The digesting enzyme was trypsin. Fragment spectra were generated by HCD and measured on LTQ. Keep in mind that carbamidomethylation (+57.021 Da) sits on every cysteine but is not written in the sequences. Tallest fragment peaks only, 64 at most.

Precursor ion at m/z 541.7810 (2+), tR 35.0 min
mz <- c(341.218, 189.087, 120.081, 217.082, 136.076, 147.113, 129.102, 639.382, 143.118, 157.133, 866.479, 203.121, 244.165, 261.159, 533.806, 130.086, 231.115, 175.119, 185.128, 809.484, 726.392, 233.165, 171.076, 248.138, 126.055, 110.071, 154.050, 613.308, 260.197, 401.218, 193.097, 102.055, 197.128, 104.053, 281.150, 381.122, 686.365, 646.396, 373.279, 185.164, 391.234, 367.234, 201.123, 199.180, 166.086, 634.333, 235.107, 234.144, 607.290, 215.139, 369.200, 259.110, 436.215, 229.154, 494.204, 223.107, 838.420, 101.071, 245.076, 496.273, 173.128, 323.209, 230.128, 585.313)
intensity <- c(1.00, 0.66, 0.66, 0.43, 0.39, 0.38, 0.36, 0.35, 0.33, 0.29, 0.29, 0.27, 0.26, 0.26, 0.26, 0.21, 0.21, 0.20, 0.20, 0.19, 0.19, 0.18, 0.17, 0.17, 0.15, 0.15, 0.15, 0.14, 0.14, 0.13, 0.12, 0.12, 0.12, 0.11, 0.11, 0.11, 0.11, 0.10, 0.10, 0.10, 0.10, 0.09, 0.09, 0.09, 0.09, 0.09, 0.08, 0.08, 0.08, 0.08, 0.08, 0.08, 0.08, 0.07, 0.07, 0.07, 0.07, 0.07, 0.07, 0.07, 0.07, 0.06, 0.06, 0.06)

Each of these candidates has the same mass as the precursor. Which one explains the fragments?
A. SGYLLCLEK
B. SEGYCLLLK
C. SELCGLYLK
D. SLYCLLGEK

B
Matched fragment ions of the b and y series: 1 for A, 6 for B, 4 for C and 2 for D.

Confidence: 99%
Matched peaks: 147.113: y1, 260.197: y2, 373.279: y3, 646.396: y5, 866.479: y7, 217.082: b2, 129.102: y1-H2O, 130.086: y1-NH3, 189.087: a2, 381.122: internal GYC, 494.204: internal GYCL, 102.055: Imm-E, 136.076: Imm-Y